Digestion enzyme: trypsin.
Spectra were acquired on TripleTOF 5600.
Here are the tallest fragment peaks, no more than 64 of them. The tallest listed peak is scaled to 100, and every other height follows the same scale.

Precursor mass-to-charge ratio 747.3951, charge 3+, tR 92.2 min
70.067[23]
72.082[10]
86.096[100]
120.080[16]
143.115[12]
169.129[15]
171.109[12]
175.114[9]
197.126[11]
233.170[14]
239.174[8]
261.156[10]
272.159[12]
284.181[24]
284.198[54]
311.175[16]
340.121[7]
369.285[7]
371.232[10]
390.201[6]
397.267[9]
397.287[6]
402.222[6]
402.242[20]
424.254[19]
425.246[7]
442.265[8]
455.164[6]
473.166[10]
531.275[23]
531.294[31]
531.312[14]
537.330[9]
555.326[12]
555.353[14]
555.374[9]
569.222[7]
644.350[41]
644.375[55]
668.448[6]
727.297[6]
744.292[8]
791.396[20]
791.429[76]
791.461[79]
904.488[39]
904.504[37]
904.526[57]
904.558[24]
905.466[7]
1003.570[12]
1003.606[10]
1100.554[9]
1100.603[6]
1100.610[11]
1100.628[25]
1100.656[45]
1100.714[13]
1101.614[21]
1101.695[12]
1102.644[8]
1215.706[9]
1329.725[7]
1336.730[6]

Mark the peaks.
175.114,y1
402.242,y3
531.294,y4
644.375,y5
791.429,y6
904.526,y7
1003.606,y8
1100.656,y9
1215.706,y10
1329.725,y11
171.109,b2
284.198,b3
397.287,b4
555.353,b6
668.448,b7
1336.730,b13
537.330,b6-H2O
143.115,a2
369.285,a4
197.126,int(PV)
272.159,int(ISA)
390.201,int(FLE)
425.246,int(DPVL)
473.166,int(ENND)
70.067,Imm-P
72.082,Imm-V
86.096,Imm-L/I
120.080,Imm-F

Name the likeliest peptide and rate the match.
GLIISAIENNDPVLFLENLR
Confidence in the match: 0.99
Other candidates: none

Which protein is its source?
Transketolase domain protein (Lreu_0632, A5VJ73, Limosilactobacillus reuteri), residues 156 to 175.

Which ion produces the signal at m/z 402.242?
The peak at m/z 402.242 is y3: the last 3 residues (NLR), charge 1+.

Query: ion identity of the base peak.
At m/z 86.096: Imm-L/I, corresponding to the immonium ion of leucine or isoleucine.